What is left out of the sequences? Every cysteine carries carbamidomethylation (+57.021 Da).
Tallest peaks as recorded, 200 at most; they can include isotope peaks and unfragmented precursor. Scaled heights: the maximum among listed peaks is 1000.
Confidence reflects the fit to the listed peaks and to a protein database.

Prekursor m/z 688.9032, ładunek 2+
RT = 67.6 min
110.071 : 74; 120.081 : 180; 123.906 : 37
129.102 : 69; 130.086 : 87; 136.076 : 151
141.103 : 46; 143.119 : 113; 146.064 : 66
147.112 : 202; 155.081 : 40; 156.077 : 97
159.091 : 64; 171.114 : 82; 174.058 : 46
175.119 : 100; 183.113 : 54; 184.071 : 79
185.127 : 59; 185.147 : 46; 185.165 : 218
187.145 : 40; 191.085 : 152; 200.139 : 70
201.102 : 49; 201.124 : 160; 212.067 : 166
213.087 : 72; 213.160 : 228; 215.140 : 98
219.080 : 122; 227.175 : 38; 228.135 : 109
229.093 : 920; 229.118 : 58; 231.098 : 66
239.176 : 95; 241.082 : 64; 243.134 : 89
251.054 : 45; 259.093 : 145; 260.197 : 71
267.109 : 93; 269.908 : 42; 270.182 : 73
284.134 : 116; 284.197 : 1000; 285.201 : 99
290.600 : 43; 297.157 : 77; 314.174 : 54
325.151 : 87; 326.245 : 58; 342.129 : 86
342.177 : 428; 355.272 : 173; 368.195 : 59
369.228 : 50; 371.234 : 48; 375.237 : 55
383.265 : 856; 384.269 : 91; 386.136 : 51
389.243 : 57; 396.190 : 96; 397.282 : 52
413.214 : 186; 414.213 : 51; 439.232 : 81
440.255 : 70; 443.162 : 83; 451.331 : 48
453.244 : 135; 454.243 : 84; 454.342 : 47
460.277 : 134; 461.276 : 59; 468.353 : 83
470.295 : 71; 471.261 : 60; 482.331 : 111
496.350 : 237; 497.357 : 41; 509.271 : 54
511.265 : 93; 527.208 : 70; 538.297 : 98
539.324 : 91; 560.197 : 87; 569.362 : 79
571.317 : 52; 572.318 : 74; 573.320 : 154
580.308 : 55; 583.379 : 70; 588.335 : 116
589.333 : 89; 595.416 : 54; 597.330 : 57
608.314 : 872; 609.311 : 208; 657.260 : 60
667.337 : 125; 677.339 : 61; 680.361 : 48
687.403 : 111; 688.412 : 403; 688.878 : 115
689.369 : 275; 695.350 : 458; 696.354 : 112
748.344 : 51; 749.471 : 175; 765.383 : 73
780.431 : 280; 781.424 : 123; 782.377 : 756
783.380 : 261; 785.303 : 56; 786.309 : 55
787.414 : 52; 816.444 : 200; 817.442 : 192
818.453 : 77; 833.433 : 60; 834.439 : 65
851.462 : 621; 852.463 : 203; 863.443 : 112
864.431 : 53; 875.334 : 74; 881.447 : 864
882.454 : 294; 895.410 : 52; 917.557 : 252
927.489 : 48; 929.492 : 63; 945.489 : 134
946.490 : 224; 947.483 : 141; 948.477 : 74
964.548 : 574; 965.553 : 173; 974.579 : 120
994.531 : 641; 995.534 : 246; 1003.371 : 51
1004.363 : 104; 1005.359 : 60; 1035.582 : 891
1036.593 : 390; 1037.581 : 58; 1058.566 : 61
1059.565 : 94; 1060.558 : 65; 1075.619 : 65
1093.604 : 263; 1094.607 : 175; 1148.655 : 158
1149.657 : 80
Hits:
- GLIVIVSSPGGLQH (prob. 90%)
PTMs: none
Elemental formula: C62H105N17O18
Mass error: +6.9 ppm
Backbone bonds with an ion: 10 of 13
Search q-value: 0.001
Protein's organism: Mus musculus
Observed mass: 1375.792 Da
Cleavage: one end was not made by the enzyme
Ions assigned: imm. H 110.07, a2 143.12, y1 156.08, b2 171.11, internal-GGL 228.14, y2-NH3 267.11, y2 284.13, b3 284.20, b3 13C 285.20, internal-LIV 326.25, a4 355.27, b4 383.27, b4 13C 384.27, internal-PGGLQ 453.24, internal-PGGLQ 13C 454.24, a5 468.35, b5 496.35, b5 13C 497.36, y5 511.27, y11-H2O²⁺ 538.30, b6 595.42, y6 608.31, y7-H2O 677.34, y7 695.35, y7 13C 696.35, y8 782.38, y8 13C 783.38, y9-H2O 863.44, y9-NH3 864.43, y9 881.45, y9 13C 882.45, y10 994.53, y10 13C 995.53, y11 1093.60, y11 13C 1094.61

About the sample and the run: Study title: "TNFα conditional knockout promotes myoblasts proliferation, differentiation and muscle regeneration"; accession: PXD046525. The sample is from Mus musculus. Experimental condition: material: primary myoblasts; genotype: floxed control (Tnf flox); time: 2 days differentiation; extract: cytoplasmic protein fraction. The proteins underwent trypsin digestion. The fragmentation method was HCD, and the measurements were made on Orbitrap Exploris 480.